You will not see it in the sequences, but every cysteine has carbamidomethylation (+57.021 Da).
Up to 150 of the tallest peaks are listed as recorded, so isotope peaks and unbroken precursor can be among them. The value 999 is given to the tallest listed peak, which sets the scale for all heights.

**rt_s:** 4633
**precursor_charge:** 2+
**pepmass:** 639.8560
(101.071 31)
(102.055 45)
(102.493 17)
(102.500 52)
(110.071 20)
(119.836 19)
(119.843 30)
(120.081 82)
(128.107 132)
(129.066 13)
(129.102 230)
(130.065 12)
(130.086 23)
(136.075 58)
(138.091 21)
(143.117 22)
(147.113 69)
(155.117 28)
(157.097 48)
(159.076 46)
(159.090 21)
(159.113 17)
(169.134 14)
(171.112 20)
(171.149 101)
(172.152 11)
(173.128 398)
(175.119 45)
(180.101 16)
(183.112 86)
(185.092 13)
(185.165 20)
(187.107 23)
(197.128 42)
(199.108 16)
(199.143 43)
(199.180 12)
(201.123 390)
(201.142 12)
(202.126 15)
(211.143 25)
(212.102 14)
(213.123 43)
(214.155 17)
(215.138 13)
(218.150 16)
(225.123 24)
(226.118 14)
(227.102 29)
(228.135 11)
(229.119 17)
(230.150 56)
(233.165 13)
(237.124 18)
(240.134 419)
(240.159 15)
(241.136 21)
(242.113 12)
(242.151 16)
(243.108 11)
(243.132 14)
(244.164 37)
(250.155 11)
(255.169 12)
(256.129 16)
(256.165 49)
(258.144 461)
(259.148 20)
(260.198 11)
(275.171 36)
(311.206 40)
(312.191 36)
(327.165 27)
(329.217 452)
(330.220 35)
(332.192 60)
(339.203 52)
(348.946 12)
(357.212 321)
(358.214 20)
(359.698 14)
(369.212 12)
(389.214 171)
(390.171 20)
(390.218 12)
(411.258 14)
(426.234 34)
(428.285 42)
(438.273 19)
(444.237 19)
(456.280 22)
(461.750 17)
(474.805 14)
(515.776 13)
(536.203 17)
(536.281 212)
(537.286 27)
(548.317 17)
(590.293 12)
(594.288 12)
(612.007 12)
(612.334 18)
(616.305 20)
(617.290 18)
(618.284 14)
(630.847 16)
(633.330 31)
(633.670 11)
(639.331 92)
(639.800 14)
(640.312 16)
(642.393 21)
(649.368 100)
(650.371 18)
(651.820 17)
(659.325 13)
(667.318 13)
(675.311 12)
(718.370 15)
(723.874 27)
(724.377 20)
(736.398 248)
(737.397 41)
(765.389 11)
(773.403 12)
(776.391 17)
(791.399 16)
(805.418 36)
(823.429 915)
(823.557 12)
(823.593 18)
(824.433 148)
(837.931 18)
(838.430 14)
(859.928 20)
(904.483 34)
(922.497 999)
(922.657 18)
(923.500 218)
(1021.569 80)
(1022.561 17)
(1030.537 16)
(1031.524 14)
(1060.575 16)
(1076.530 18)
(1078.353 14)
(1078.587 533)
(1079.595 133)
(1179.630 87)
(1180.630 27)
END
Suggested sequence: VTGVVSSLFGGGAK
Conf.: 99%
Alternatives: none found
Modifications: none
Chemical formula: C57H95N15O18
Monoisotopic mass: 1277.6980 Da
Mass error: -0.4 ppm
Explained intensity: 80%
Backbone bonds with an ion: 13 of 13
Measured neutral mass: 1277.697 Da
Order taken from the database: none
Explained peaks:
internal-GA-CO 101.071
Imm-F 120.081
internal-GA 129.066
y(1)-H2O 129.102
y(1)-NH3 130.086
y(1) 147.113
internal-GV 157.097
internal-TG 159.076
internal-VS-CO 159.113
internal-VV-CO 171.149
internal-VV-CO isotope 172.152
a(2) 173.128
b(2)-H2O 183.112
internal-VS 187.107
internal-VV 199.143
b(2) 201.123
b(2) isotope 202.126
y(2) 218.150
a(3) 230.150
b(3)-H2O 240.134
b(3)-H2O isotope 241.136
internal-GGGA 243.108
internal-GVV 256.165
b(3) 258.144
b(3) isotope 259.148
y(3) 275.171
a(4) 329.217
a(4) isotope 330.220
y(4) 332.192
b(4)-H2O 339.203
b(4) 357.212
b(4) isotope 358.214
y(8)-H2O++ 359.698
y(5) 389.214
y(5) isotope 390.218
a(5) 428.285
b(5)-H2O 438.273
b(5) 456.280
y(10)++ 461.750
y(6) 536.281
y(6) isotope 537.286
b(7)-H2O 612.334
p-H2O++ 630.847
y(7) 649.368
y(7) isotope 650.371
y(8) 736.398
y(8) isotope 737.397
y(9)-H2O 805.418
y(9) 823.429
y(9) isotope 824.433
y(10)-H2O 904.483
y(10) 922.497
y(10) isotope 923.500
y(11) 1021.569
y(12)-H2O 1060.575
y(12) 1078.587
y(12) isotope 1079.595
y(13) 1179.630
y(13) isotope 1180.630

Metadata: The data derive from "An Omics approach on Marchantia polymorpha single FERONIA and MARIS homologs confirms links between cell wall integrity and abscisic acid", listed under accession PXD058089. The sample under study is from Marchantia polymorpha. Experimental condition: run type: fraction series; material: thallus with rhizoids; pooled conditions: Tak-1, Tak-2, Mpfer-1, Mpmri-1; extract: strong cation exchange fractionation; fraction: SCX fraction 8. Enzyme: trypsin. For these measurements the instrument was Q Exactive Plus and fragmentation was done by HCD.